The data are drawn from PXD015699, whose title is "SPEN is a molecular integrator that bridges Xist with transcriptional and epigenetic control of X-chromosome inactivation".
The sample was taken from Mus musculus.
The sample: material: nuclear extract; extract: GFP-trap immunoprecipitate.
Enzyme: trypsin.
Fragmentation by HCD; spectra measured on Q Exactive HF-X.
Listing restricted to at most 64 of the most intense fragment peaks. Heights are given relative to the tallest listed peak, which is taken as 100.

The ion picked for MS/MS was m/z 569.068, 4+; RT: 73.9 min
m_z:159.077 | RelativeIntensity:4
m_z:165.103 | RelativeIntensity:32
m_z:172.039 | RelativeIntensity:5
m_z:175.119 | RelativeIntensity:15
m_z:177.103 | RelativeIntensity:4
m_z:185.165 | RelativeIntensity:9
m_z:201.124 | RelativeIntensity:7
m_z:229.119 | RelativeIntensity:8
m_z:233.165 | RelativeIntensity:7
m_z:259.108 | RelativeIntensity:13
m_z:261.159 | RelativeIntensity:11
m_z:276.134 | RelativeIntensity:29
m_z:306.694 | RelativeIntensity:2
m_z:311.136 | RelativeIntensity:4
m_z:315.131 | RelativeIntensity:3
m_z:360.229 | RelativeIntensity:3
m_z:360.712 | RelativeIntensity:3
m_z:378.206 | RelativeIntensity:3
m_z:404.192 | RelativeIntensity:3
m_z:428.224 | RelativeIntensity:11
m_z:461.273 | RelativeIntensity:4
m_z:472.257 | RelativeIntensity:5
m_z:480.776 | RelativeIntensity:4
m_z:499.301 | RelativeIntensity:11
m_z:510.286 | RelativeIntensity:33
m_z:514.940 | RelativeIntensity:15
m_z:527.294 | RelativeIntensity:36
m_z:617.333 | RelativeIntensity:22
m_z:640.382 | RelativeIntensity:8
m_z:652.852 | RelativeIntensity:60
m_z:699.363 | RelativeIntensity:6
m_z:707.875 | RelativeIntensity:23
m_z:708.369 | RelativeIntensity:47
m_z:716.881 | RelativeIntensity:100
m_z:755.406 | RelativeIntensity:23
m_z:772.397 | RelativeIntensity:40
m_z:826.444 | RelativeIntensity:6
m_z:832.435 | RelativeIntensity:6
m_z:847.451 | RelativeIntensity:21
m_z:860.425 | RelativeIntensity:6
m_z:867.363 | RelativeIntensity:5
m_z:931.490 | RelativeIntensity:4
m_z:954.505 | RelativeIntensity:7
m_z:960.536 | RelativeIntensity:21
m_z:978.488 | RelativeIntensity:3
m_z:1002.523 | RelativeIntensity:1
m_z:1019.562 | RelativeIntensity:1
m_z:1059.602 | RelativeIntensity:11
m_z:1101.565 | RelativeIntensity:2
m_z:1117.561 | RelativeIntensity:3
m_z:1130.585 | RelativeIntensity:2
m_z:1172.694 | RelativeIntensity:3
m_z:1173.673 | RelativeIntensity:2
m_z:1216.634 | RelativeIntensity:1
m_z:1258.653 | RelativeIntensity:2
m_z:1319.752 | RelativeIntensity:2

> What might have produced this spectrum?
AREAVLDAQFLVLASDLGKEK
Match confidence: very high

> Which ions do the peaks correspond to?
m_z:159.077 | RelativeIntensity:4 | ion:unassigned
m_z:165.103 | RelativeIntensity:32 | ion:unassigned
m_z:172.039 | RelativeIntensity:5 | ion:unassigned
m_z:175.119 | RelativeIntensity:15 | ion:unassigned
m_z:177.103 | RelativeIntensity:4 | ion:unassigned
m_z:185.165 | RelativeIntensity:9 | ion:unassigned
m_z:201.124 | RelativeIntensity:7 | ion:unassigned
m_z:229.119 | RelativeIntensity:8 | ion:unassigned
m_z:233.165 | RelativeIntensity:7 | ion:unassigned
m_z:259.108 | RelativeIntensity:13 | ion:unassigned
m_z:261.159 | RelativeIntensity:11 | ion:unassigned
m_z:276.134 | RelativeIntensity:29 | ion:unassigned
m_z:306.694 | RelativeIntensity:2 | ion:unassigned
m_z:311.136 | RelativeIntensity:4 | ion:unassigned
m_z:315.131 | RelativeIntensity:3 | ion:int(DAQ)
m_z:360.229 | RelativeIntensity:3 | ion:int(FLV)
m_z:360.712 | RelativeIntensity:3 | ion:unassigned
m_z:378.206 | RelativeIntensity:3 | ion:b7²⁺
m_z:404.192 | RelativeIntensity:3 | ion:unassigned
m_z:428.224 | RelativeIntensity:11 | ion:b4
m_z:461.273 | RelativeIntensity:4 | ion:y4
m_z:472.257 | RelativeIntensity:5 | ion:y9-NH3²⁺
m_z:480.776 | RelativeIntensity:4 | ion:y9²⁺
m_z:499.301 | RelativeIntensity:11 | ion:a5
m_z:510.286 | RelativeIntensity:33 | ion:unassigned
m_z:514.940 | RelativeIntensity:15 | ion:unassigned
m_z:527.294 | RelativeIntensity:36 | ion:b5
m_z:617.333 | RelativeIntensity:22 | ion:unassigned
m_z:640.382 | RelativeIntensity:8 | ion:b6
m_z:652.852 | RelativeIntensity:60 | ion:unassigned
m_z:699.363 | RelativeIntensity:6 | ion:unassigned
m_z:707.875 | RelativeIntensity:23 | ion:unassigned
m_z:708.369 | RelativeIntensity:47 | ion:unassigned
m_z:716.881 | RelativeIntensity:100 | ion:unassigned
m_z:755.406 | RelativeIntensity:23 | ion:b7
m_z:772.397 | RelativeIntensity:40 | ion:unassigned
m_z:826.444 | RelativeIntensity:6 | ion:b8
m_z:832.435 | RelativeIntensity:6 | ion:unassigned
m_z:847.451 | RelativeIntensity:21 | ion:y8
m_z:860.425 | RelativeIntensity:6 | ion:unassigned
m_z:867.363 | RelativeIntensity:5 | ion:unassigned
m_z:931.490 | RelativeIntensity:4 | ion:unassigned
m_z:954.505 | RelativeIntensity:7 | ion:b9
m_z:960.536 | RelativeIntensity:21 | ion:y9
m_z:978.488 | RelativeIntensity:3 | ion:unassigned
m_z:1002.523 | RelativeIntensity:1 | ion:unassigned
m_z:1019.562 | RelativeIntensity:1 | ion:unassigned
m_z:1059.602 | RelativeIntensity:11 | ion:y10
m_z:1101.565 | RelativeIntensity:2 | ion:b10
m_z:1117.561 | RelativeIntensity:3 | ion:unassigned
m_z:1130.585 | RelativeIntensity:2 | ion:unassigned
m_z:1172.694 | RelativeIntensity:3 | ion:y11
m_z:1173.673 | RelativeIntensity:2 | ion:unassigned
m_z:1216.634 | RelativeIntensity:1 | ion:unassigned
m_z:1258.653 | RelativeIntensity:2 | ion:unassigned
m_z:1319.752 | RelativeIntensity:2 | ion:y12

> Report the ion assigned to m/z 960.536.
Peak m/z 960.536 -> y9: the last 9 residues (LASDLGKEK), charge 1+.

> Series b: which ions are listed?
b4, b5, b6, b7, b8, b9 and b10.

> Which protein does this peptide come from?
Non-structural maintenance of chromosomes element 4 (Nsmce4a, G3XA30), residues 124 to 144.